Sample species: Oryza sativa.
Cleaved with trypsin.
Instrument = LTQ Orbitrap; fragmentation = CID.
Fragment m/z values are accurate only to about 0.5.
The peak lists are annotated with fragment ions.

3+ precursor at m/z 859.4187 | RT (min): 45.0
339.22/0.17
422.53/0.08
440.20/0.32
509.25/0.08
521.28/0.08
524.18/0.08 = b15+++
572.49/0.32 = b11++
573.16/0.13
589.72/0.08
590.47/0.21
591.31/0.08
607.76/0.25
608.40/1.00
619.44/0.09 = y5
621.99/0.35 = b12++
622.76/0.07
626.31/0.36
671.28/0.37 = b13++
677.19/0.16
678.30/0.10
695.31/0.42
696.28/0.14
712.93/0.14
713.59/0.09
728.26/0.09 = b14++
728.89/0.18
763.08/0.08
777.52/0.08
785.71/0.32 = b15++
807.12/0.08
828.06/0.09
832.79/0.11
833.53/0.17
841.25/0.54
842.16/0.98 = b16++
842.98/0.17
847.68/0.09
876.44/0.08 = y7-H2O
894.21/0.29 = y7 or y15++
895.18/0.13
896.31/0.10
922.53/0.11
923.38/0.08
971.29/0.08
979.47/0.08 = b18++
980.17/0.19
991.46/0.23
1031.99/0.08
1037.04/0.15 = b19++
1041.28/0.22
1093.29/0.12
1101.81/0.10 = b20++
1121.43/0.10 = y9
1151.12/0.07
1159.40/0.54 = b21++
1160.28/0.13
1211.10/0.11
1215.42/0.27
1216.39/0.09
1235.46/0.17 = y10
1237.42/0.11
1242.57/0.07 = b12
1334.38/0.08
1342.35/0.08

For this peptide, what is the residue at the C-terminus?
Lysine (K).

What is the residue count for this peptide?
23 residues in total.

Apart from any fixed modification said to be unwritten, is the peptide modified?
Yes, record carbamidomethylation on C17.

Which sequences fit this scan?
GVLNIVHGTHDVVNNIC[+57.0215]DDEDIK
P(correct): 99%